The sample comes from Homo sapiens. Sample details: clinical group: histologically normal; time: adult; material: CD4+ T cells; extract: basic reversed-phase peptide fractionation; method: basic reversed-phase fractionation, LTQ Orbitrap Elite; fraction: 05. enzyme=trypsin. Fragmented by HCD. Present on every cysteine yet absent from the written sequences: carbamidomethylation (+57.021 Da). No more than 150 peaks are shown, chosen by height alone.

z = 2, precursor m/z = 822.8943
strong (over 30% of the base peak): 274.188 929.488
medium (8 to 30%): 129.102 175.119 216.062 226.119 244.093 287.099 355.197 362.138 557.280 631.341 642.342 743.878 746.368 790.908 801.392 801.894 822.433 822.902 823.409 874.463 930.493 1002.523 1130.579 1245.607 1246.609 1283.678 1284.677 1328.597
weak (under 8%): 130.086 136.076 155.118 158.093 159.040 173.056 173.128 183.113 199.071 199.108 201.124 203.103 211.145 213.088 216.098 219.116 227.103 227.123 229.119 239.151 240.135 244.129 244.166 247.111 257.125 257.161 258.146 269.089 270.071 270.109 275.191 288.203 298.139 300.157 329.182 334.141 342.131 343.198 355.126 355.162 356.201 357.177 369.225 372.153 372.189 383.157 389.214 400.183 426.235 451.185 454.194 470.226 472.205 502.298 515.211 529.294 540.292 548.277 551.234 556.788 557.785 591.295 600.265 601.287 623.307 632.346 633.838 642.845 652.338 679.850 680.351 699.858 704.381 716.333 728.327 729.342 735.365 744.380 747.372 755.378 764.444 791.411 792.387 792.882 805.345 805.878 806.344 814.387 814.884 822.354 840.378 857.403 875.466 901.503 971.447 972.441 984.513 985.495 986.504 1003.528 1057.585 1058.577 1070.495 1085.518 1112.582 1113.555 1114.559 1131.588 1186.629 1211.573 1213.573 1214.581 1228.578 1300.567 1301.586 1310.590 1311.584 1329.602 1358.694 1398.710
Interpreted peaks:
m/z 175.119: y1+
m/z 274.188: y2+
m/z 389.214: y3+
m/z 502.298: y4+
m/z 631.341: y5+
m/z 746.368: y6+
m/z 874.463: y7+
m/z 1002.523: y8+
m/z 1130.579: y9+
m/z 1245.607: y10+
m/z 623.307: y10++
m/z 1358.694: y11+
m/z 679.850: y11++
m/z 743.878: y13++
m/z 159.040: b1+
m/z 216.062: b2+
m/z 287.099: b3+
m/z 400.183: b4+
m/z 515.211: b5+
m/z 158.093: y1-NH3+
m/z 257.161: y2-NH3+
m/z 372.189: y3-NH3+
m/z 729.342: y6-NH3+
m/z 984.513: y8-H2O+
m/z 985.495: y8-NH3+
m/z 1113.555: y9-NH3+
m/z 556.788: y9-H2O++
m/z 557.280: y9-NH3++
m/z 1228.578: y10-NH3+
m/z 735.365: y13-NH3++
m/z 269.089: b3-H2O+
m/z 270.071: b3-NH3+
m/z 383.157: b4-NH3+
m/z 814.387: parent-NH3++
m/z 201.124: int LD-CO
m/z 216.098: int DQ-CO
m/z 229.119: int LD
m/z 244.093: int DQ
m/z 244.129: int KD
m/z 257.125: int QQ
m/z 300.157: int ALD
m/z 357.177: int LDQ
m/z 372.153: int DQQ
m/z 275.191: y2+ isotope
m/z 557.785: y9-NH3++ isotope
m/z 632.346: y5+ isotope
m/z 680.351: y11++ isotope
m/z 744.380: y13++ isotope
m/z 747.372: y6+ isotope
m/z 814.884: parent-NH3++ isotope
m/z 875.466: y7+ isotope
m/z 986.504: y8-NH3+ isotope
m/z 1003.528: y8+ isotope
m/z 1114.559: y9-NH3+ isotope
m/z 1131.588: y9+ isotope
m/z 1246.609: y10+ isotope
Rank 1: [+43.0058]-N[+0.9840]GALDQQKDELDVR
Match confidence: 99%
Other possibilities: nothing close
Mods: carbamylation on the N-terminus and deamidation on N1; Chemical formula: C66H109N21O28; Intensity explained: 50%; Bonds covered: 13 of 13; Protein's organism: Homo sapiens; Residues whose order the peaks leave open: none
Likely interfering peptide: M[+15.9949]VDPEKPQLGMIDR, charge 2, m/z 822.91; its peaks: b2+ 247.111, b3+ 362.138, y5+ 591.295, y6+ 704.381, b6+ 716.333, y8+ 929.488, y9+ 1057.585, y10+ 1186.629, y11+ 1283.678, y12+ 1398.710